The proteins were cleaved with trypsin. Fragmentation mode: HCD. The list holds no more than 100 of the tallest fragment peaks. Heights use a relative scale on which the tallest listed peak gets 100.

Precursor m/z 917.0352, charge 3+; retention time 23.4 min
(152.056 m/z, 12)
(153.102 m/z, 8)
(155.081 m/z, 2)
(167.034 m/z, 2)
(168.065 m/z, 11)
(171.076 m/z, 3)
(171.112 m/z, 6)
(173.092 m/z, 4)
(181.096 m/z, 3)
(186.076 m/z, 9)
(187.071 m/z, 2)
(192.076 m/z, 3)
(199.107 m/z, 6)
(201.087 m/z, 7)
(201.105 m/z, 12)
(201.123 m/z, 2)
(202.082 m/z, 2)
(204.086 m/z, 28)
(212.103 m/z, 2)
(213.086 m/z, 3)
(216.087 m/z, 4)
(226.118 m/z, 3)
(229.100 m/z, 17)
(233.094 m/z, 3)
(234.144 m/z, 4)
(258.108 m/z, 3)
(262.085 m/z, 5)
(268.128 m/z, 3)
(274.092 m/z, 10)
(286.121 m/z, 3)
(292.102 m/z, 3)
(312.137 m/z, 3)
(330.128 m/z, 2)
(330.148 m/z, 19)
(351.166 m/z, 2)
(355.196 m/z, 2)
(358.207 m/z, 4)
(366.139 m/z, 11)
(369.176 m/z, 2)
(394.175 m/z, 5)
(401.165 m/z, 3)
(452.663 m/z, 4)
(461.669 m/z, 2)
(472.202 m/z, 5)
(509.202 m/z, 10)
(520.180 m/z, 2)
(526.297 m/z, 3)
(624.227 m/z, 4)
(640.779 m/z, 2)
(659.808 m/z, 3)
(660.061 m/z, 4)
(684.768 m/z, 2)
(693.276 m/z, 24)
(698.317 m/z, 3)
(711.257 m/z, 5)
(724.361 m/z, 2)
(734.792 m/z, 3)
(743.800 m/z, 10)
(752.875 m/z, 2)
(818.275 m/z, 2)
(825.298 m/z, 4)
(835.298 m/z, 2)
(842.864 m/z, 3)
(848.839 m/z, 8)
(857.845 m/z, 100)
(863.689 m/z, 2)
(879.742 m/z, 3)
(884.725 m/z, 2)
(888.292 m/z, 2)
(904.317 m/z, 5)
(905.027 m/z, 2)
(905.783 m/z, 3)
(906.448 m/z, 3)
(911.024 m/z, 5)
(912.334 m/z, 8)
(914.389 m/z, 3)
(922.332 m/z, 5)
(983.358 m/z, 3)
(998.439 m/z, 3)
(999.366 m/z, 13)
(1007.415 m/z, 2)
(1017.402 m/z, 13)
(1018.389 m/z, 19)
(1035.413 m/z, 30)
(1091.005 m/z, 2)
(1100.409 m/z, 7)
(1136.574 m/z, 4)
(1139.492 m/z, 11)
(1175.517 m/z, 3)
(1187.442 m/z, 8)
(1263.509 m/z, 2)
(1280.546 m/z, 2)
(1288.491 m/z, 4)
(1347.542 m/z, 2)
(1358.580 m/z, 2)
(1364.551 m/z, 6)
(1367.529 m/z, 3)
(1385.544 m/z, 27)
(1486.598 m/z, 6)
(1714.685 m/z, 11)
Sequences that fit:
- TC[Carbamidomethyl]SGNSNNSIPMTPTSTSSNSDDC[Carbamidomethyl]SK	0.99
Calculated monoisotopic mass: 2748.0909 Da
Intensity explained: 65%
Bond coverage: 18 of 25
Observed mass: 2748.084 Da
Explained peaks:
171.112 → TP-28 internal
181.096 → TP-18 internal
199.107 → TP internal
201.105 → PM-28 internal
201.123 → SI internal
202.082 → NS internal
229.100 → PM internal
233.094 → MT internal
234.144 → y2
262.085 → b2
312.137 → PMT-18 internal
330.148 → PMT internal
394.175 → y3
509.202 → y4
520.180 → b5
624.227 → y5
684.768 → y13-17^2
693.276 → y13^2
711.257 → y6
734.792 → y14-18^2
743.800 → y14^2
818.275 → b8-17
825.298 → y7
835.298 → b8
848.839 → y16-18^2
857.845 → y16^2
904.317 → b9-18
911.024 → precursor-18^3
912.334 → y8
914.389 → y17^2
922.332 → b9
999.366 → y9
1007.415 → a10
1017.402 → b10-18
1018.389 → b10-17
1035.413 → b10
1100.409 → y10
1187.442 → y11
1263.509 → b12
1288.491 → y12
1364.551 → b13
1367.529 → y13-18
1385.544 → y13
1486.598 → y14
1714.685 → y16